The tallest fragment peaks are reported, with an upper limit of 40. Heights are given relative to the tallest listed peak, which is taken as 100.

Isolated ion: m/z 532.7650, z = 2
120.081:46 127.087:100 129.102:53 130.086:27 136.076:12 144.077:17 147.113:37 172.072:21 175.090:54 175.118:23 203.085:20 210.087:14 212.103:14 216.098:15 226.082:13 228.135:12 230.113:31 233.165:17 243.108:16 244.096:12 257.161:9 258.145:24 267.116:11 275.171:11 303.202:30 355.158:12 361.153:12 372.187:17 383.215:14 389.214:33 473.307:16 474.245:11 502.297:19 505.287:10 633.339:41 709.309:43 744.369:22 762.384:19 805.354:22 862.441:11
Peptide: AMTQMLNQK [99%]
Modifications: none | Elemental formula: C43H77N13O14S2 | Error: +0.0 ppm | Explained intensity: 41% | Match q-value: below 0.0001 | Organism: Proteus mirabilis | Neutral mass: 1063.515 Da
Fragment assignments:
120.081 46 unassigned
127.087 100 unassigned
129.102 53 y1-H2O
130.086 27 y1-NH3
136.076 12 unassigned
144.077 17 unassigned
147.113 37 y1
172.072 21 unassigned
175.090 54 a2
175.118 23 unassigned
203.085 20 b2
210.087 14 unassigned
212.103 14 unassigned
216.098 15 unassigned
226.082 13 unassigned
228.135 12 unassigned
230.113 31 unassigned
233.165 17 unassigned
243.108 16 unassigned
244.096 12 unassigned
257.161 9 y2-H2O
258.145 24 y2-NH3
267.116 11 unassigned
275.171 11 y2
303.202 30 unassigned
355.158 12 unassigned
361.153 12 internal MTQ
372.187 17 y3-NH3
383.215 14 unassigned
389.214 33 y3
473.307 16 unassigned
474.245 11 unassigned
502.297 19 y4
505.287 10 unassigned
633.339 41 y5
709.309 43 unassigned
744.369 22 y6-NH3
762.384 19 unassigned
805.354 22 unassigned
862.441 11 y7

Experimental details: The study's record names Candida albicans and Proteus mirabilis HI4320. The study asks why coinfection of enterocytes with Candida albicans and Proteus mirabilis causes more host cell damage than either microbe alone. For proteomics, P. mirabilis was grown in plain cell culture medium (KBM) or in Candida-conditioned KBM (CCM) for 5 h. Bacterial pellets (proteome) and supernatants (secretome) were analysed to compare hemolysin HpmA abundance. Recorded for this sample: strain: HI4320; medium: KBM cell culture medium; treatment: none (unconditioned medium); time: 5 h. Digestion protease: trypsin. Source instrument: Q Exactive HF.